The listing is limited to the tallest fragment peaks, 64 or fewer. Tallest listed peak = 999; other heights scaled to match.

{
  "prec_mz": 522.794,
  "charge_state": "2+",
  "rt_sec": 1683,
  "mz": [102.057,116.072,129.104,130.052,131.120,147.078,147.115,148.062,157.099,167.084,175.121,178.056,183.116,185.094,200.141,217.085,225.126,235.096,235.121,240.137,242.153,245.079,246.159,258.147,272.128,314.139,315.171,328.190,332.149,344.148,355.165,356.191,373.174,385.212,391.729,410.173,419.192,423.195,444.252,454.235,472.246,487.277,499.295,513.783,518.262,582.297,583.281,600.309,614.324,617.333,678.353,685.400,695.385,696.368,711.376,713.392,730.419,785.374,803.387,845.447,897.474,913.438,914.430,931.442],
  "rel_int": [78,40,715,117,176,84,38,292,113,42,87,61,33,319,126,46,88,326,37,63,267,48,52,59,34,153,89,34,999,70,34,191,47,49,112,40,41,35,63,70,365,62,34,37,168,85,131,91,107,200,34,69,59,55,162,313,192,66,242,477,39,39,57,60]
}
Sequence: AKDLVVERD (0.99)
Backbone bonds with an ion: 6 of 8
Measured neutral mass: 1043.573 Da
Peak labels: 102.057 imm(E) | 183.116 b2-NH3 | 200.141 b2 | 315.171 b3 | 328.190 int. DLV | 419.192 y3 | 487.277 y8²⁺ | 513.783 precursor-H2O²⁺ | 518.262 y4 | 600.309 y5-NH3 | 617.333 y5 | 713.392 y6-NH3 | 730.419 y6 | 845.447 y7

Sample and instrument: The sample: material: bacterial cells; medium: meat simulation medium; time: exponential growth phase. For digestion, trypsin was used. Spectra from Q Exactive HF-X, fragmentation method HCD.